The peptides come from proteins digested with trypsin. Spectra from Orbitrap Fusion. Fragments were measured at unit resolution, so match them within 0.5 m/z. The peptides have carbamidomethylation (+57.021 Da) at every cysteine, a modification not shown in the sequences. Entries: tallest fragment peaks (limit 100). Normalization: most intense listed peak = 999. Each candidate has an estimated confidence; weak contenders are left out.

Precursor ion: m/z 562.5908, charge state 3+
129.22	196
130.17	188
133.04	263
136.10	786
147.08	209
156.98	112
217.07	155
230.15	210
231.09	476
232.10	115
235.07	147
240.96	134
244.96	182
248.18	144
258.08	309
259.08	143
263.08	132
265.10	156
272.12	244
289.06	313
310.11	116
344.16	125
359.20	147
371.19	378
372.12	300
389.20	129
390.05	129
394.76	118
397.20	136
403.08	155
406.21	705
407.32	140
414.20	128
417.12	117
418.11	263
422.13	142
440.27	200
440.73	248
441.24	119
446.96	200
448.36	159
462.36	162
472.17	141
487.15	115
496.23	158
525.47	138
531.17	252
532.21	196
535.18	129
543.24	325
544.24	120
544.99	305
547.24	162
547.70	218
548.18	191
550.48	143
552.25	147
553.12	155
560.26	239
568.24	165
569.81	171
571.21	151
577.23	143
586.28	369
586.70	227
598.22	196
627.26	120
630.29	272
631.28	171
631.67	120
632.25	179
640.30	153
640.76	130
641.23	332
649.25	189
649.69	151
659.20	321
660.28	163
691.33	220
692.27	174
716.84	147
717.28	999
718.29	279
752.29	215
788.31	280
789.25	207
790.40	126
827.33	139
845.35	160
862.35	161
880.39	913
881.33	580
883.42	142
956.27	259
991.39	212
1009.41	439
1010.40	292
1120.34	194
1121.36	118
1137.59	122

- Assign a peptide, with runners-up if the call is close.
  QFLCQEYSSHSTAK
Certainty: secure

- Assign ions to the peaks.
  imm Y 136.10
y1 147.08
b2-H2O 258.08
y7^2+ 359.20
b3-H2O 371.19
b3 389.20
y4 406.21
y4 13C 407.32
y8^2+ 440.73
b4-H2O 531.17
y5 543.24
y5 13C 544.24
y6 630.29
b10^2+ 641.23
y11^2+ or a5 649.25
b5-H2O 659.20
y7 717.28
y7 13C 718.29
b6-H2O 788.31
y8 880.39
y8 13C 881.33
y9 1009.41
y9 13C 1010.40

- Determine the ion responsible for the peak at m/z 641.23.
  m/z 641.23 = b10^2+; the first 10 residues (QFLCQEYSSH), charge 2+.